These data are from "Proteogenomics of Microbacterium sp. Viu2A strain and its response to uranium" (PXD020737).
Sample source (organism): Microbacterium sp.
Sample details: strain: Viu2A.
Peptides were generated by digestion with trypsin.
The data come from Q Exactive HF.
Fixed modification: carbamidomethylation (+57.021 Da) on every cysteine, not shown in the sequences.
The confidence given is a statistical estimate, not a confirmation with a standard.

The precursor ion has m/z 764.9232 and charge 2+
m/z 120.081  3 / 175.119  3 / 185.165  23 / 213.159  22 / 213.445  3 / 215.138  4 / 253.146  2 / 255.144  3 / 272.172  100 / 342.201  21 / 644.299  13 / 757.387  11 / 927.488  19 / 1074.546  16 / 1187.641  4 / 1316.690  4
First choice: LVELFGLIGAEDPR
Posterior probability: 0.99
Modified residues: none | Elemental formula: C70H113N17O21 | Precursor error: +1.4 ppm | Cleavages seen: 7 of 13 | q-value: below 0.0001 | Neutral mass: 1527.832 Da | Order taken from the database: L1-V2, L4-F5, G6-L7, G9-D12
Ions assigned:
120.081,Imm-F
175.119,y1
185.165,a2
213.159,b2
255.144,y2-NH3
272.172,y2
342.201,b3
644.299,y6
757.387,y7
927.488,y9
1187.641,y11
1316.690,y12